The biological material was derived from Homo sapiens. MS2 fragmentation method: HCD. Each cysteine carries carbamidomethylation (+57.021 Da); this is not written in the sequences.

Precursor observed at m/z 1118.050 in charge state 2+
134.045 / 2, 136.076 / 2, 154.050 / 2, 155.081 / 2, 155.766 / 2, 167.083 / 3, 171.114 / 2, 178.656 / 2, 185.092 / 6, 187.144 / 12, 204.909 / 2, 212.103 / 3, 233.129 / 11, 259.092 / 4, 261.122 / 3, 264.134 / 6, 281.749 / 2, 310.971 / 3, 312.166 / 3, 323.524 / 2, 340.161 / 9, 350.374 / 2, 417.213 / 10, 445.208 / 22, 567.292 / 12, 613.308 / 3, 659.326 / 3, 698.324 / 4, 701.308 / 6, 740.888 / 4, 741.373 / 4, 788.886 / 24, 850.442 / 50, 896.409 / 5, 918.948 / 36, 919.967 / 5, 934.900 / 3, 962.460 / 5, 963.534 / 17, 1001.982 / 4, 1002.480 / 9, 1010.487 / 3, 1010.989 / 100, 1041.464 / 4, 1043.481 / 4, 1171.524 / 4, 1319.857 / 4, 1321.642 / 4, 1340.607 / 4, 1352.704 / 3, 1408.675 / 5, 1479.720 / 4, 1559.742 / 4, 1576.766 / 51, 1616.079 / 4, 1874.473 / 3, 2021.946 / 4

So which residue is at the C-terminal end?
R = arginine.

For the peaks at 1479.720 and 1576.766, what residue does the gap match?
The spacing of 97.046 matches proline (P), whose residue mass is 97.053.

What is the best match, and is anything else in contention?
{"TIPSPYPASENDIPSVAFSSR": "99%"}

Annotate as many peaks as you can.
y5 at 567.292, y8 at 850.442, y9 at 963.534, y12 at 1321.642, y13 at 1408.675, y14 at 1479.720, y15 at 1576.766, y15 2+ at 788.886, y17 2+ at 918.948, y18 2+ at 962.460, y19 2+ at 1010.989, y15-NH3 at 1559.742, y19-H2O 2+ at 1001.982, y19-NH3 2+ at 1002.480, a2 at 187.144, internal PS-H2O at 167.083, internal VA at 171.114, internal PS at 185.092, internal PY-CO at 233.129, internal PY at 261.122, internal PSPY at 445.208, immonium Y at 136.076

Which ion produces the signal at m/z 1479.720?
Peak m/z 1479.720 -> y14: the last 14 residues (ASENDIPSVAFSSR), charge 1+.

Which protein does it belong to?
DDB1- and CUL4-associated factor 4-like protein 2 (DCAF4L2, Q8NA75), residues 351 to 371.